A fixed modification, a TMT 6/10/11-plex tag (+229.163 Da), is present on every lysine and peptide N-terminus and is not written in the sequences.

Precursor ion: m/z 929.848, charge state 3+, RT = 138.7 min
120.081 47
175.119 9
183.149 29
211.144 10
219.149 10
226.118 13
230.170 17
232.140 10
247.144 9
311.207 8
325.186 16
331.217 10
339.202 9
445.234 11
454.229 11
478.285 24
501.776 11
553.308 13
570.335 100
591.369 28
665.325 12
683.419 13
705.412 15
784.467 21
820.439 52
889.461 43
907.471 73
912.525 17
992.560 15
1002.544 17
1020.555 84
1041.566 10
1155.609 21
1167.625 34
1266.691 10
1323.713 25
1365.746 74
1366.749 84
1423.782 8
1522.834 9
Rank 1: TFLNDSLFVGVPINEQTIPGAIGR
Conf.: 0.99
Chemical formula: C124[13C]4H204N31[15N]O37; Monoisotopic mass: 2786.5170 Da; Bonds covered: 19 of 23; Residues the ladder does not order: P12-I13, P19-I22
Ion assignments:
120.081,imm. F
175.119,y1
183.149,internal PI-CO
211.144,internal PI
219.149,internal FV-CO
226.118,internal PGA
230.170,intact tag
232.140,y2
247.144,internal FV
325.186,internal PIN
331.217,b1
339.202,internal IPGA
454.229,internal PINE
478.285,b2
553.308,y6-NH3
570.335,y6
591.369,b3
683.419,y7
705.412,b4
784.467,y8
820.439,b5
889.461,b6-H2O
907.471,b6
912.525,y9
992.560,a7
1002.544,b7-H2O
1020.555,b7
1041.566,y10
1155.609,y11
1167.625,b8
1266.691,b9
1323.713,b10
1365.746,y13
1366.749,y13 iso1

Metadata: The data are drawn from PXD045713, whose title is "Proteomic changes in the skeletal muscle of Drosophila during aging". The specimen is from Drosophila melanogaster. Conditions of this sample: run type: fraction series; strain: w1118; material: thorax (skeletal muscle), male; mixed conditions: age 1 week and 8 weeks; fraction: 7. Digestion enzyme: trypsin. MS/MS on Orbitrap Fusion, fragmentation by HCD.